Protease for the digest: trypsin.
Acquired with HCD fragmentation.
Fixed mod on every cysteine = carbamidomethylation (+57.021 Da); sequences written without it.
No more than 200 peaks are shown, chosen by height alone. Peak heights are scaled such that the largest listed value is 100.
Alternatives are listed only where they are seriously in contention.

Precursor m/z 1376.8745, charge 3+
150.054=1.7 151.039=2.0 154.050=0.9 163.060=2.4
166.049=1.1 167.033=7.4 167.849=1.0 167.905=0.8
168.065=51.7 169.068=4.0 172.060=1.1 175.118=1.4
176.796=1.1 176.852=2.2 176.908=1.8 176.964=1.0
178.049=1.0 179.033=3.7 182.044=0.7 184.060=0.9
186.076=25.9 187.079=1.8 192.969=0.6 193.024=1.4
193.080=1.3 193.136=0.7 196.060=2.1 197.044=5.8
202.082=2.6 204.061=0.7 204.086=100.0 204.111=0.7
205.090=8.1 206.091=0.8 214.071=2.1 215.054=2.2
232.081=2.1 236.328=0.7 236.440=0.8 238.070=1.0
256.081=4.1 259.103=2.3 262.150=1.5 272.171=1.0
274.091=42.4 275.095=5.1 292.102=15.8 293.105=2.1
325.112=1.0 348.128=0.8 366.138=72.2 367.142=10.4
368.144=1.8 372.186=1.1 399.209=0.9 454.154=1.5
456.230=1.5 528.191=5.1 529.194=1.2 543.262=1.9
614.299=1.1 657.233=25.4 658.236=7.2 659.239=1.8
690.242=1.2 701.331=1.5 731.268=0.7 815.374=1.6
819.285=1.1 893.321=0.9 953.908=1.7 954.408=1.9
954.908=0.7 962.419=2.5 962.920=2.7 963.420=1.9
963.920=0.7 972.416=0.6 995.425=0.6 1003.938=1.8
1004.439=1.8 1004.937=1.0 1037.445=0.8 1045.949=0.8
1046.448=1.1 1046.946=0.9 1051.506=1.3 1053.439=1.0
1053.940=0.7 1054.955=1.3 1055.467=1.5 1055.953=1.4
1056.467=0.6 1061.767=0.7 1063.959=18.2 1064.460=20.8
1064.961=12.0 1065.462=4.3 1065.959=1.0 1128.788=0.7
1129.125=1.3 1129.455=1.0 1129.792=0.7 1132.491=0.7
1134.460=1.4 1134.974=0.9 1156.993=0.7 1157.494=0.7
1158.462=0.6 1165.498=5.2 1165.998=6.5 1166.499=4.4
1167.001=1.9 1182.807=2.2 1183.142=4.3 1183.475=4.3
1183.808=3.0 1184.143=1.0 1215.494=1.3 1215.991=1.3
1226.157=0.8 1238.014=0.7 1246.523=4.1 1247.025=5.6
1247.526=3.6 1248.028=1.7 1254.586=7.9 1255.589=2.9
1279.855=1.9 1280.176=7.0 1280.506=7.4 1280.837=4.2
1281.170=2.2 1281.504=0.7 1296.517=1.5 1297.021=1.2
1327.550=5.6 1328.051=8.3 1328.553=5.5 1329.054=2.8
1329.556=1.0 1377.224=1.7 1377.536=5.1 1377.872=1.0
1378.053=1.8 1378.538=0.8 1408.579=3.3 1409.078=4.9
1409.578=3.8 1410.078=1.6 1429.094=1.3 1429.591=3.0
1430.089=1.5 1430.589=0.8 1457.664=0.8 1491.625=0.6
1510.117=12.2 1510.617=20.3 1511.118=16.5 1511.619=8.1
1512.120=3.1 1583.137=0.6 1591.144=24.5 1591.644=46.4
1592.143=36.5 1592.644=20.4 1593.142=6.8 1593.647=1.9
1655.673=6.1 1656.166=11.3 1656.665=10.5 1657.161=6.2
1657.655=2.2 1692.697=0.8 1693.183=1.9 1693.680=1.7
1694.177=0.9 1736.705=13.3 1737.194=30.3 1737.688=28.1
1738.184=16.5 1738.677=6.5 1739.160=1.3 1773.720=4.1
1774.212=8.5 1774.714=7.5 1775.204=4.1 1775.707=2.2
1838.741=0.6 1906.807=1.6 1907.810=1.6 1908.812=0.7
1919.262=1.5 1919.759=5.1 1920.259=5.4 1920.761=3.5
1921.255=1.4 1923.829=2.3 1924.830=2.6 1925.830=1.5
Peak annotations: {"175.118": "y1", "262.150": "y2", "456.230": "y4", "543.262": "y5", "614.299": "y6", "701.331": "y7", "815.374": "y8", "202.082": "b2", "259.103": "b3", "372.186": "b4", "168.065": "oxonium HexNAc-2H2O", "186.076": "oxonium HexNAc-H2O", "204.086": "oxonium HexNAc", "274.091": "oxonium NeuAc-H2O", "292.102": "oxonium NeuAc", "366.138": "oxonium HexHexNAc", "528.191": "oxonium Hex2HexNAc", "657.233": "oxonium HexHexNAcNeuAc", "962.419": "Y0++", "1063.959": "Y1++", "1165.498": "Y2++", "1246.523": "Y3++", "1327.550": "Y4++", "1408.579": "Y5++", "1923.829": "Y0", "169.068": "oxonium HexNAc-2H2O M+1", "187.079": "oxonium HexNAc-H2O M+1", "205.090": "oxonium HexNAc M+1", "206.091": "oxonium HexNAc M+2", "275.095": "oxonium NeuAc-H2O M+1", "293.105": "oxonium NeuAc M+1", "367.142": "oxonium HexHexNAc M+1", "368.144": "oxonium HexHexNAc M+2", "529.194": "oxonium Hex2HexNAc M+1", "658.236": "oxonium HexHexNAcNeuAc M+1", "659.239": "oxonium HexHexNAcNeuAc M+2", "962.920": "Y0++ M+1", "963.420": "Y0++ M+2", "963.920": "Y0++ M+3", "1064.460": "Y1++ M+1", "1064.961": "Y1++ M+2", "1065.462": "Y1++ M+3", "1165.998": "Y2++ M+1", "1166.499": "Y2++ M+2", "1167.001": "Y2++ M+3", "1247.025": "Y3++ M+1", "1247.526": "Y3++ M+2", "1248.028": "Y3++ M+3", "1328.051": "Y4++ M+1", "1328.553": "Y4++ M+2", "1329.054": "Y4++ M+3", "1409.078": "Y5++ M+1", "1409.578": "Y5++ M+2", "1410.078": "Y5++ M+3", "1924.830": "Y0 M+1", "1925.830": "Y0 M+2"}
Proposed peptides:
* NSGLYTCQAN(HexNAc4Hex5NeuAc2)NSASGHSR 0.90
Formula: C159H254N34O91S
Matched intensity: 49%
Bond coverage: 10 of 17
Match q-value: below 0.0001
Neutral mass: 4127.602 Da